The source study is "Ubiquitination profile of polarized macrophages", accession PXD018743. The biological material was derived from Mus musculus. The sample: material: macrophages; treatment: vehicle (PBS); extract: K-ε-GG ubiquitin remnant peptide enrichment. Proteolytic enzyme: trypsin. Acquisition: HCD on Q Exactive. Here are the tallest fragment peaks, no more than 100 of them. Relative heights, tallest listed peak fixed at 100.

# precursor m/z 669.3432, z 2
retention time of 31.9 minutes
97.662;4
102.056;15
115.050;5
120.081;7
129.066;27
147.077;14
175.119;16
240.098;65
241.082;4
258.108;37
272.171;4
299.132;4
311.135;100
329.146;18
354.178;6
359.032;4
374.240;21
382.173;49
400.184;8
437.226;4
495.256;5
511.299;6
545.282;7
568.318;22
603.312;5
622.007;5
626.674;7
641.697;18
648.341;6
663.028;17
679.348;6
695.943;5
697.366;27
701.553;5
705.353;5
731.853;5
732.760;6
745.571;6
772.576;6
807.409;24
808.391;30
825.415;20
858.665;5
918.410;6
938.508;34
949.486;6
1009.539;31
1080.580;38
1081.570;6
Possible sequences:
1. EQAALQEGHK(gg)L, very high, 99%
Modified residues: a diglycine remnant of ubiquitin on K10; Monoisotopic mass: 1336.6735 Da; Explained intensity: 72%; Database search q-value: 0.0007; Protein match: Large neutral amino acids transporter small subunit 4 (Slc43a2, Q8CGA3); Position in protein: 284-294; Taxon: Mus musculus; Cleavage: one end was not made by the enzyme; Order taken from the database: E1-Q2, K10-L11
Annotation:
mz,ion
102.056,a1
240.098,b2-H2O
241.082,b2-NH3
258.108,b2
311.135,b3-H2O
329.146,b3
374.240,y2
382.173,b4-H2O
400.184,b4
437.226,int GHK(gg)
495.256,b5-H2O
511.299,y3
568.318,y4
679.348,y5-H2O
697.366,y5
807.409,y6-H2O
808.391,y6-NH3
825.415,y6
938.508,y7
1009.539,y8
1080.580,y9